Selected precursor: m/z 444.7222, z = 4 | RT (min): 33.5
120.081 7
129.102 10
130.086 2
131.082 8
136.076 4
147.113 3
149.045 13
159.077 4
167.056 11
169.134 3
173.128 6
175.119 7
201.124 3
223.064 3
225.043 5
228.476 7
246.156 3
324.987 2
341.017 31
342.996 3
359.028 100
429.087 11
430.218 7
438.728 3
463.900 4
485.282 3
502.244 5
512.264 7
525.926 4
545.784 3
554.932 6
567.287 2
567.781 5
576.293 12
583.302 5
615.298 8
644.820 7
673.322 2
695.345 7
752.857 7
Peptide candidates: {"ISADTHQFSVTERER": "99%"}
PTMs: none
Formula: C74H118N24O27
Calculated monoisotopic mass: 1774.8598 Da
Precursor error: -0.1 ppm
Intensity explained: 29%
Bond coverage: 9 of 14
Protein match: Endoplasmic reticulum-Golgi intermediate compartment protein 2 (ERGIC2, Q96RQ1)
Location: 263-277
Protein's organism: Homo sapiens
Annotation: y1 +R 175.119, y7++ 438.728, y8++ +F 512.264, y9++ +Q 576.293, y10++ +H 644.820, y10+++ 430.218, y11++ +T 695.345, y11+++ 463.900, y12++ +D 752.857, y12+++ 502.244, y13+++ +A 525.926, y14+++ +S 554.932, b2 +IS 201.124, y5-NH3 673.322, y9-H2O++ 567.287, y9-NH3++ 567.781, a2 173.128, imm. F 120.081

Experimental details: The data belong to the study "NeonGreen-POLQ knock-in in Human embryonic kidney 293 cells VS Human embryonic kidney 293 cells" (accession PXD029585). Source organism: Homo sapiens. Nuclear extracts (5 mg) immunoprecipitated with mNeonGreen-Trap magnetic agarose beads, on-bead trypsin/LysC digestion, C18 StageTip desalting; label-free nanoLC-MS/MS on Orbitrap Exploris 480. Experimental condition: strain: HEK-293T; material: nuclear extract; extract: mNeonGreen-Trap immunoprecipitation. Proteins were proteolysed with trypsin. Mass spectrometer: Orbitrap Exploris 480. Fragmentation method: HCD.